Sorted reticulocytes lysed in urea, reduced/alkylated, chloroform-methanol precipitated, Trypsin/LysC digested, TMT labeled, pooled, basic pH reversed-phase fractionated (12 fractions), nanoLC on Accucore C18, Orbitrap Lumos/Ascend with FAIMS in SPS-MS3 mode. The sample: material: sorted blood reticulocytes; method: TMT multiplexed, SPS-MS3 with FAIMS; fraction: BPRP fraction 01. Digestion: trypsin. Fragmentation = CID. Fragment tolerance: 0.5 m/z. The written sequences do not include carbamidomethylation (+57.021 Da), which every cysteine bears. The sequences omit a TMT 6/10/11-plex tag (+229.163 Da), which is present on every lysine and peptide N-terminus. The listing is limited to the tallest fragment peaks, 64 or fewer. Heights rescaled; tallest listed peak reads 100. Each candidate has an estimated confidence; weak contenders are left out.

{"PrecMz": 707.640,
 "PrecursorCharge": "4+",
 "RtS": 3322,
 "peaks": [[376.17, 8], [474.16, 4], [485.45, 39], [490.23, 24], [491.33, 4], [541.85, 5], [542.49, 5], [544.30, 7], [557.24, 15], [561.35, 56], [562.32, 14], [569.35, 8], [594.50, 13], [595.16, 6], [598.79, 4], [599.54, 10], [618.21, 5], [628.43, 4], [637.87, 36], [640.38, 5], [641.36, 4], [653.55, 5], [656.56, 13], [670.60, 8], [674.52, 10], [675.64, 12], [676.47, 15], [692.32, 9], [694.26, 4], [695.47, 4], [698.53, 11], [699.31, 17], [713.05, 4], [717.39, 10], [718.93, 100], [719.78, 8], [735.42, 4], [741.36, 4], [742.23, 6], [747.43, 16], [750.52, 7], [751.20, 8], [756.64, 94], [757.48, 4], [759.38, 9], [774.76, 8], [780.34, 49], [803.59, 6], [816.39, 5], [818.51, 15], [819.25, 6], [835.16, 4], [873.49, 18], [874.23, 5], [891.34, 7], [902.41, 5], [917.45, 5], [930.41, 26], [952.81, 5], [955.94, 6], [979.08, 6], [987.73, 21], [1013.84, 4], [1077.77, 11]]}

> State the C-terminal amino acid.
K, that is, lysine.

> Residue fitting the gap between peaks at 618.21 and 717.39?
They sit 99.18 apart, and that matches valine (V) (residue mass 99.07).

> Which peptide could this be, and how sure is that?
1. EATSVHDLNDKLENEIANK, probability 99%

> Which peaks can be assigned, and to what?
376.17 is y1; 485.45 is b7^2; 490.23 is y2; 491.33 is y2 13C; 557.24 is b11^3; 561.35 is y3; 562.32 is y3 13C; 598.79 is b9^2; 618.21 is b4; 637.87 is b13^3; 656.56 is b10^2; 674.52 is y4; 699.31 is b5-H2O; 717.39 is b5; 718.93 is b15^3; 756.64 is b16^3; 759.38 is y9^2; 780.34 is b17^3; 803.59 is y5; 835.16 is b11^2; 873.49 is y11^2; 917.45 is y6; 930.41 is y12^2; 987.73 is y13^2; 1077.77 is b15^2